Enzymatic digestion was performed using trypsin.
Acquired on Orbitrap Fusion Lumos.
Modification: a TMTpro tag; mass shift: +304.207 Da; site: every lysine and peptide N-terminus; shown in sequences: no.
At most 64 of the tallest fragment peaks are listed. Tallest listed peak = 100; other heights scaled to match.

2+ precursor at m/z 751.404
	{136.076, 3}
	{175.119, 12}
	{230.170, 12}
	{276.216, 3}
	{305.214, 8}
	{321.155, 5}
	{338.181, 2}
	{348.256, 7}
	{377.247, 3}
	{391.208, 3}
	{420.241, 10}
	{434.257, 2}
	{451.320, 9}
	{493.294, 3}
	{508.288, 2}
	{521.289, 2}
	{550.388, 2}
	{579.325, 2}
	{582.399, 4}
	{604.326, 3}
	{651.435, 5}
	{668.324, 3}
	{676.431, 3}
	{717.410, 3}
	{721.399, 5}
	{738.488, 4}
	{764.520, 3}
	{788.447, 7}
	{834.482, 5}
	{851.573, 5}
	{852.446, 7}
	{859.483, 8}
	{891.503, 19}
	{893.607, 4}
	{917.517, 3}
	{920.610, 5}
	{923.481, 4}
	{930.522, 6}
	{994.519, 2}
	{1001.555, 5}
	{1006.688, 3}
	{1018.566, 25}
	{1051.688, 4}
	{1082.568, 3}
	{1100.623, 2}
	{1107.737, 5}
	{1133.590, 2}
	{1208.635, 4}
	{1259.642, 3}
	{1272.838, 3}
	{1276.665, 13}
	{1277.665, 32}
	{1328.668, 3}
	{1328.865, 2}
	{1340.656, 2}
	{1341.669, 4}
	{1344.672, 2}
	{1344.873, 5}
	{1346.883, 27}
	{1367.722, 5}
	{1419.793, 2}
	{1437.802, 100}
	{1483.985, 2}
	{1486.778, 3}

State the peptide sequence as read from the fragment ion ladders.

Precursor at m/z 751.404 and 2+, hence neutral mass 1500.793 Da.

y ions in order from the C-terminus, measured from water plus a proton (19.018):
y1 175.119: +156.101 = R
y2 338.181: +163.062 = Y
y4 508.288: +170.107 = a gap that could be A + V, or G + L/I
y5 579.325: +71.037 = A
y7 721.399: +142.074 = tentatively A + A
y8 834.482: +113.083 = L/I
y10 1082.568: +248.086 = a gap that could be M(+15.99) + T
End of the y ladder to MH+: 419.23 = D with the terminal +304.21

b series, N-terminal residue first, counted from a proton (1.007):
b1 420.241: +419.234 = D with the terminal +304.21
b2 521.289: +101.048 = T
b3 668.324: +147.035 = M(+15.99)
b5 852.446: +184.122 = a gap that could be A + L/I
b6 923.481: +71.035 = A
b7 994.519: +71.038 = A

b 852.446 plus y 721.399 differs from the neutral mass plus two protons by 71.04 = A

Result: DTM[Oxidation]LAAA[170.107 Da]YR, incomplete where a mass is shown. L stands for leucine or isoleucine, which have the same mass.

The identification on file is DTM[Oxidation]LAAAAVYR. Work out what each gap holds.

170.107 = AV (calculated 170.106)
Its calculated mass is 1500.793 Da, and the precursor gives 1500.793.

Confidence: near certain
Explained peaks:
y1	175.119
y2	338.181
y4	508.288
y5	579.325
y7	721.399
y8	834.482
y10	1082.568
b1	420.241
b2	521.289
b3	668.324
b5	852.446
b6	923.481
b7	994.519
y2-17	321.155
y9-64	917.517
y10-64	1018.566
b3-64	604.326
b4-64	717.410
b5-64	788.447
b6-64	859.483
b7-64	930.522
b8-64	1001.555
b9-64	1100.623
a2	493.294
immonium Y	136.076
tag ion	305.214